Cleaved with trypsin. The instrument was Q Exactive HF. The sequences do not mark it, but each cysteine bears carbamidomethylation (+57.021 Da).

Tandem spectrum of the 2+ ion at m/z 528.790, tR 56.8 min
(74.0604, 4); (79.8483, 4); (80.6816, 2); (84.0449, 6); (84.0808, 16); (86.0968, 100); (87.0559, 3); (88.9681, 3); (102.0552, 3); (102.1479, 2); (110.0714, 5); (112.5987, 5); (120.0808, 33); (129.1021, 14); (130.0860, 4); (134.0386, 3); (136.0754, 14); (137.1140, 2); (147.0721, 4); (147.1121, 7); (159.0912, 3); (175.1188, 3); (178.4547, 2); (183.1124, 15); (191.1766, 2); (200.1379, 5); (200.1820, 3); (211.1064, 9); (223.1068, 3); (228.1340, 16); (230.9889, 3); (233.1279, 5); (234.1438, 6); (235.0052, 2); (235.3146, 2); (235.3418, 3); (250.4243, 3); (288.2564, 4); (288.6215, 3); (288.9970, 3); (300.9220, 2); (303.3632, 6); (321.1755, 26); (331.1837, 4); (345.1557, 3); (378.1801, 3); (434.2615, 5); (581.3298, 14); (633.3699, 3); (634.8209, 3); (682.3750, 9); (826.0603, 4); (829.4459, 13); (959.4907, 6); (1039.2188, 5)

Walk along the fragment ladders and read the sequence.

The 2+ precursor at m/z 528.790 corresponds to a neutral mass of 1055.565 Da.

y series, C-terminal end first, starting from the mass of water plus a proton (19.018):
y1 147.1121: +128.0943 = K
y2 234.1438: +87.0317 = S
y3 321.1755: +87.0317 = S
y4 434.2615: +113.0860 = L/I
y5 581.3298: +147.0683 = F
y6 682.3750: +101.0452 = T
y7 829.4459: +147.0709 = F
Taking the last y ion from MH+ leaves 227.13 = a gap (could be A + R, or L/I + N, or Q + V, in either order)

From these steps alone: {227.13}FTFLSSK. L = Leu or Ile.

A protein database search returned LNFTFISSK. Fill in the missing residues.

227.13: LN, 227.127 by calculation
Total: 1055.565 Da calculated, 1055.565 Da from the precursor.

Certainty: almost certain
Explained peaks: immonium T at 74.0604, immonium K-17 at 84.0808, immonium L/I at 86.0968, immonium N at 87.0559, immonium F at 120.0808, y1-18 at 129.1021, y1-17 at 130.0860, y1 at 147.1121, a2 at 200.1379, b2-17 at 211.1064, b2 at 228.1340, y2 at 234.1438, y3 at 321.1755, y4 at 434.2615, y5 at 581.3298, y6 at 682.3750, y7 at 829.4459